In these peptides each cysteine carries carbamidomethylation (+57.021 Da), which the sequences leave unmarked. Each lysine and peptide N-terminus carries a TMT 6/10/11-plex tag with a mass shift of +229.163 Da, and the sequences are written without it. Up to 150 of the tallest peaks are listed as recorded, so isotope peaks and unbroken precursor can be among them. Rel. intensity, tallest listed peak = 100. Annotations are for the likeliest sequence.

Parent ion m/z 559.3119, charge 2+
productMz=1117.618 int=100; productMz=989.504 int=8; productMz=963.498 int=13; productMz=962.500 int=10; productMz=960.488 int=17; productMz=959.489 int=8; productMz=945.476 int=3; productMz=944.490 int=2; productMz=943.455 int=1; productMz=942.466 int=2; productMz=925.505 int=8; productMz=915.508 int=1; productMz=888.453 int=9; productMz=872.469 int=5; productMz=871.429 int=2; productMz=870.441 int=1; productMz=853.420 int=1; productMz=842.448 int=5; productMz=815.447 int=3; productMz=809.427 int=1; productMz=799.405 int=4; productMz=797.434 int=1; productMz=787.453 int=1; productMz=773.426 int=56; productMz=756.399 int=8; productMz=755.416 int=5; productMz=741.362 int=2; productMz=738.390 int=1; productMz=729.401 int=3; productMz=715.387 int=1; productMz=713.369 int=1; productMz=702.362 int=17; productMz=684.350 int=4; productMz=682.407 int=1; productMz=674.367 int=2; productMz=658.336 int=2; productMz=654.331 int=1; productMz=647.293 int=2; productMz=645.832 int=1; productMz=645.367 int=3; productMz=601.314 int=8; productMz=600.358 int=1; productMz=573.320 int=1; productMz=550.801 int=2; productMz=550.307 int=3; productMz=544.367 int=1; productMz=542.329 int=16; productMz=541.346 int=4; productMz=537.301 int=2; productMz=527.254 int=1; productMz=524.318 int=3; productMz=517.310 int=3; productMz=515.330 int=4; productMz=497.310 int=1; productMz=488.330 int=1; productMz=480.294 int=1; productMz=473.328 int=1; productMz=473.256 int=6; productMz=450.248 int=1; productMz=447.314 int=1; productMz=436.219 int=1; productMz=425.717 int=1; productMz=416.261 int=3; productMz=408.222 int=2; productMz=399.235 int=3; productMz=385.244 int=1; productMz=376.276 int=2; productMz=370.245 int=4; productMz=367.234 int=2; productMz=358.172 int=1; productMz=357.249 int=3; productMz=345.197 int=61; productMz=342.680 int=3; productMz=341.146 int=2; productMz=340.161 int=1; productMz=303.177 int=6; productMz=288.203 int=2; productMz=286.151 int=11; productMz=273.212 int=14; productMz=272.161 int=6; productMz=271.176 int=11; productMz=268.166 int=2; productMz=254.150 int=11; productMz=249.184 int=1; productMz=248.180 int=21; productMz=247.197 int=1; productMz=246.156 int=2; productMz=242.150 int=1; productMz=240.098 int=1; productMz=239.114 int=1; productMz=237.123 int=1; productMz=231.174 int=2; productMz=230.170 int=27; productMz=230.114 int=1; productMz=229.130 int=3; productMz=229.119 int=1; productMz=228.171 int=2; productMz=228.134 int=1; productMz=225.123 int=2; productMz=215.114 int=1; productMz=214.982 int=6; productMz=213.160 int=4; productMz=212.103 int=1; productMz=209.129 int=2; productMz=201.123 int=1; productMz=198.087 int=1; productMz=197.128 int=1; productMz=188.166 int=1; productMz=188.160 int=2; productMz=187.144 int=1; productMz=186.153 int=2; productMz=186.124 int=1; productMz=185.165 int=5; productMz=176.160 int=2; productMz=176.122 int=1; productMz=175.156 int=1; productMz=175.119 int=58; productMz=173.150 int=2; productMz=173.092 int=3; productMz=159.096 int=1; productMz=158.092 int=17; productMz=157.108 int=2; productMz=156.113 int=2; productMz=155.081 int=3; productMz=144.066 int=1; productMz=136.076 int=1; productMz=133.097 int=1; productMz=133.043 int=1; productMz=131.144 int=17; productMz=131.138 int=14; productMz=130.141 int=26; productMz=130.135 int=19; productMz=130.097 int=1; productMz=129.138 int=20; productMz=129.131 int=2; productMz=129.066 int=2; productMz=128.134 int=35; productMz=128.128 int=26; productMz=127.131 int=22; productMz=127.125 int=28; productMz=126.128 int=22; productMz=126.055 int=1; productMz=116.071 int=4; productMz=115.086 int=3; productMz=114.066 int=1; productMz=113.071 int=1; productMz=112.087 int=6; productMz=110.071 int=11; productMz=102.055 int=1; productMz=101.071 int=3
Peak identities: y1 (175.119), y2 (246.156), y3 (303.177), y4 (416.261), y5 (517.310), y6 (645.367), y7 (773.426), b1 (345.197), b2 (473.256), b3 (601.314), b4 (702.362), b5 (815.447), b6 (872.469), y1-H2O (157.108), y1-NH3 (158.092), y2-NH3 (229.130), y3-NH3 (286.151), y4-NH3 (399.235), y7-H2O (755.416), y7-NH3 (756.399), b4-H2O (684.350), b5-H2O (797.434), a3 (573.320), a4 (674.367), a5 (787.453), precursor-H2O++ (550.307), precursor-NH3++ (550.801), precursor (1117.618), int(GA) (129.066), int(QT-H2O) (212.103), int(QT) (230.114), int(IGA) (242.150), int(TIG-H2O) (254.150), int(TIG) (272.161), int(QQT-H2O) (340.161), int(QQT) (358.172), imm(Q) (101.071), imm(R-NH3) (112.087), whole tag (230.170), reporter ion (126.128), reporter ion (127.125), reporter ion (127.131), reporter ion (128.128), reporter ion (128.134), reporter ion (129.131), reporter ion (129.138), reporter ion (130.135), reporter ion (130.141), reporter ion (131.138), reporter ion (131.144), y1-NH3 iso1 (159.096), y1 iso1 (176.122), whole tag iso1 (231.174)
Hits:
- N(deam)QQTIGAR (near certain)
Theoretical neutral mass: 1116.6090 Da
Error: +0.2 ppm
Share of listed intensity explained: 70%
Cleavages seen: 7 of 7
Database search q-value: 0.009
Taxon: Homo sapiens
Order taken from the database: none

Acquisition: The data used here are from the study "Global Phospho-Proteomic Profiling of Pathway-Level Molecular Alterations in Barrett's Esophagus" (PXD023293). Sampled organism(s): Homo sapiens. Experimental condition: material: esophageal biopsy; multiplexed: Barrett's esophagus, paired adjacent normal and non-Barrett's control biopsies. Protease for the digest: trypsin. Instrument for these spectra: Q Exactive HF-X. Fragment peaks have been charge-reduced to 1+ wherever their charge could be determined.